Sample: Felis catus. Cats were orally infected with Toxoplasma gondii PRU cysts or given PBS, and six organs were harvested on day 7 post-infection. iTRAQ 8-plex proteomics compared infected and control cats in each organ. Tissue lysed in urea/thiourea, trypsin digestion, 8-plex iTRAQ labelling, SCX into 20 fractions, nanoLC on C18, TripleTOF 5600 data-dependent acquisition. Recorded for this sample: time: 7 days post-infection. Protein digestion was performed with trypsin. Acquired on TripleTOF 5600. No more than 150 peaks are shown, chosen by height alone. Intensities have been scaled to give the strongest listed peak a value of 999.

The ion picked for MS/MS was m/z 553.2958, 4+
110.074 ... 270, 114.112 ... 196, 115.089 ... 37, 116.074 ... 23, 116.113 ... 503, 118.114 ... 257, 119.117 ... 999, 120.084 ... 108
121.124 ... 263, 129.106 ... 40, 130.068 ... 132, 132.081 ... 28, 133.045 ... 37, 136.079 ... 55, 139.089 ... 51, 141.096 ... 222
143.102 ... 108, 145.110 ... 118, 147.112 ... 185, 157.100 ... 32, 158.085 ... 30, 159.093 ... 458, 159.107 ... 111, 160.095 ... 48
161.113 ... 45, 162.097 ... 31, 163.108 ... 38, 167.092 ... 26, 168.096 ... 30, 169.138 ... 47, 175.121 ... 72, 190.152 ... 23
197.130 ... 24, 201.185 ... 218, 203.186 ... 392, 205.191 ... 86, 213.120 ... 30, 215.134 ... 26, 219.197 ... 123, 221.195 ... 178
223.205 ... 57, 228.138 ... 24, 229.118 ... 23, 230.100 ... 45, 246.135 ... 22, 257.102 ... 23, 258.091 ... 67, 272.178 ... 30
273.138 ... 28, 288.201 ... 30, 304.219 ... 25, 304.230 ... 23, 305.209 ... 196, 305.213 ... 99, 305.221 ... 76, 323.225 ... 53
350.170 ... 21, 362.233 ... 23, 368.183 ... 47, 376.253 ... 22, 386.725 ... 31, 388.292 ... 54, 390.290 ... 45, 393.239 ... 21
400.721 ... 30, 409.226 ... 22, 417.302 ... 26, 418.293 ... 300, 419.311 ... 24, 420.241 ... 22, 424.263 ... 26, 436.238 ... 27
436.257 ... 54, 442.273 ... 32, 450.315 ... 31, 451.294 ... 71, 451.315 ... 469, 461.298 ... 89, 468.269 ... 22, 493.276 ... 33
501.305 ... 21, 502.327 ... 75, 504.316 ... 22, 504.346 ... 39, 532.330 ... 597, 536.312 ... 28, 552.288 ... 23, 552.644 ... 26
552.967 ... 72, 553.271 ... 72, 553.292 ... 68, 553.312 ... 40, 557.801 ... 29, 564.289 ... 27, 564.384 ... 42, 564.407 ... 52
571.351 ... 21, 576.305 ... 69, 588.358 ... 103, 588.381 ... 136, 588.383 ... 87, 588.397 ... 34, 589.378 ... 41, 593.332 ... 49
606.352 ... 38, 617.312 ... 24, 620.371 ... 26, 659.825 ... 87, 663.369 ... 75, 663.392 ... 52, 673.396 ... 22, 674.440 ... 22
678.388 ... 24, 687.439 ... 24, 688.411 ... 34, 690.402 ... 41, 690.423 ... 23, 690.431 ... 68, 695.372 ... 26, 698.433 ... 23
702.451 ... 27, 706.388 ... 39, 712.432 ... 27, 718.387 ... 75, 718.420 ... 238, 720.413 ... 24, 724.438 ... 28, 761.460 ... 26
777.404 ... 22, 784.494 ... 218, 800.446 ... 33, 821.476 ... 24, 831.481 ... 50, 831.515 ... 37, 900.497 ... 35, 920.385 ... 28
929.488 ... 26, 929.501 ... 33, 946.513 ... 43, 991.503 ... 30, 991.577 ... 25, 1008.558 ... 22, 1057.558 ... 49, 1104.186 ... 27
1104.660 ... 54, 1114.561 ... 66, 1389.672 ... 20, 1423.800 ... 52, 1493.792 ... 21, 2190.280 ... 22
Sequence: [iTRAQ8plex]-MGLGHEQGFGAPC[Carbamidomethyl]LK[iTRAQ8plex] 99%
Modified residues: an iTRAQ 8-plex tag on the N-terminus, carbamidomethylation on C13 and an iTRAQ 8-plex tag on K15
Formula: C83[13C]14H156N26[15N]2O26S2
Calculated monoisotopic mass: 2209.1597 Da
Error: -2.6 ppm
Share of listed intensity explained: 30%
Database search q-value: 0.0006
Peak labels:
110.074 → H immonium
114.112 → tag reporter
116.113 → tag reporter
118.114 → tag reporter
119.117 → tag reporter
133.045 → C(cam) immonium
305.213 → intact tag
400.721 → b5++
436.257 → b1+
451.315 → y1+
493.276 → b2+
564.407 → y2+
588.358 → b3-H2O+
606.352 → b3+
659.825 → b10++
663.369 → b4+
724.438 → y3+
800.446 → b5+
821.476 → y4+
929.488 → b6+
1057.558 → b7+
1114.561 → b8+
1389.672 → b11+